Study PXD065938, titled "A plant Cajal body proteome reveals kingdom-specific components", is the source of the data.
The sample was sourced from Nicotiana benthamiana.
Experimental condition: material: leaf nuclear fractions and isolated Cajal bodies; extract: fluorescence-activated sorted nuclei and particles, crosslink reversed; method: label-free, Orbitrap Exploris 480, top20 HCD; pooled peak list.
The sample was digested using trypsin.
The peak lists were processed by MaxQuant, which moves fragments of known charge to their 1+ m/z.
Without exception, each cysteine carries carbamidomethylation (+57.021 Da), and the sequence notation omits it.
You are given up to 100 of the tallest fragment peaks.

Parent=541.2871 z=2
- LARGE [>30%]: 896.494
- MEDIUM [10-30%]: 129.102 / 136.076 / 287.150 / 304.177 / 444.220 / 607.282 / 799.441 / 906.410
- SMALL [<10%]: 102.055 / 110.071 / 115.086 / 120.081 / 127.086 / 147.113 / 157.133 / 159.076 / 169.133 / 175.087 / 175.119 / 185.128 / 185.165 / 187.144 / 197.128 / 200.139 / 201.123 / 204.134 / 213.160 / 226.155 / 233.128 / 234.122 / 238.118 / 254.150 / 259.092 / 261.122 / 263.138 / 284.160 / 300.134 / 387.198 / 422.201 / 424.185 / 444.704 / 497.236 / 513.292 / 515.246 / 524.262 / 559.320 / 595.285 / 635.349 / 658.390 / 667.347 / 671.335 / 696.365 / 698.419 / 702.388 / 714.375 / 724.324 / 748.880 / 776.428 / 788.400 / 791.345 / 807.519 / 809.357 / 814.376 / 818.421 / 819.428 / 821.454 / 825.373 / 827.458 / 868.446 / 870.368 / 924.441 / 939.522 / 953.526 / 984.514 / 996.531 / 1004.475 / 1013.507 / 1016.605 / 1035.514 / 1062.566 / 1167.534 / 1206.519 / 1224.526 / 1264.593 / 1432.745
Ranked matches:
* PYYVVQQGK 85%
PTMs: none | Chemical formula: C51H76N12O14 | Calculated monoisotopic mass: 1080.5604 Da | Precursor error: -0.7 ppm | Backbone bonds with an ion: 6 of 8 | Measured neutral mass: 1080.560 Da | Specificity: one end was not made by the enzyme | Order not shown by the fragments: V5-Q7
Fragment annotation: [(129.102, "y1-H2O"), (136.076, "imm. Y"), (821.454, "y7"), (233.128, "a2"), (261.122, "b2"), (984.514, "y8"), (147.113, "y1"), (658.390, "y6"), (559.320, "y5"), (424.185, "b3"), (204.134, "y2")]